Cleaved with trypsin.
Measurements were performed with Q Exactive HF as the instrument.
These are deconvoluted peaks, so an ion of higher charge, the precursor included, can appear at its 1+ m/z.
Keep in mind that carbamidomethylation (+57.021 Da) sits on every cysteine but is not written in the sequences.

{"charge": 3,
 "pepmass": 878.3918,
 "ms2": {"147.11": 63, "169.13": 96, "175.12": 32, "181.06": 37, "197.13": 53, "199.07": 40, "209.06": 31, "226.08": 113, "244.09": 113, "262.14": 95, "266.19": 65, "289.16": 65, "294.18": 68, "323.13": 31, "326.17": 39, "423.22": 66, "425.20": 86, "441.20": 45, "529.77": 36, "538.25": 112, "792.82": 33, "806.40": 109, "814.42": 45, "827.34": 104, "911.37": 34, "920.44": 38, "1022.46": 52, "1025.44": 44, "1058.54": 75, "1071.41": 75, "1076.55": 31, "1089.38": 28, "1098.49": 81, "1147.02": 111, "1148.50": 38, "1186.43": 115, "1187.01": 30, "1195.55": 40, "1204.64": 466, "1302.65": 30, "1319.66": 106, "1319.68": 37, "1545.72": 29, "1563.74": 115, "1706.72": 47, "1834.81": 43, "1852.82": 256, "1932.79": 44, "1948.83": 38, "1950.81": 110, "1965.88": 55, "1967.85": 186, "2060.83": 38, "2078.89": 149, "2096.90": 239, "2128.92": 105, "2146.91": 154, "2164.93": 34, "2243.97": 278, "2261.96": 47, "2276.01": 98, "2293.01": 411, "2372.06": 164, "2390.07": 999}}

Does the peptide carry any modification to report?
Nope.

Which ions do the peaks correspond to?
147.11 -> y1 | 169.13 -> internal PV-CO | 197.13 -> internal PV | 226.08 -> b2-H2O | 244.09 -> b2 | 262.14 -> y2 | 294.18 -> internal PPV | 323.13 -> b3-H2O | 326.17 -> internal PVE | 423.22 -> internal PPVE | 425.20 -> y3 | 441.20 -> internal PVED | 529.77 -> y9-H2O²⁺ | 538.25 -> internal PPVED | 806.40 -> y7 | 920.44 -> y8 | 1058.54 -> y9-H2O | 1076.55 -> y9 | 1098.49 -> y19²⁺ | 1147.02 -> y20²⁺ | 1195.55 -> y21²⁺ | 1204.64 -> y10 | 1302.65 -> y11-NH3 | 1319.68 -> y11 | 1545.72 -> y13-H2O | 1563.74 -> y13 | 1834.81 -> y16-H2O | 1852.82 -> y16 | 1950.81 -> y17-NH3 | 1967.85 -> y17 | 2096.90 -> y18 | 2276.01 -> y20-NH3 | 2293.01 -> y20 | 2390.07 -> y21

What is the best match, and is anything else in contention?
ENPPVEDSSDEDDKRNPGNLYDK (prob. 0.99)

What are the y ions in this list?
y1, y2, y3, y7, y8, y9, y10, y11, y13, y16, y17, y18, y19, y20 and y21.

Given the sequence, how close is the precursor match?
The calculated value is m/z 878.3914, and the resulting error is +0.4 ppm.

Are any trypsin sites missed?
Cleavage did not occur after K14 and R15; the total is 2.

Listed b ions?
b2.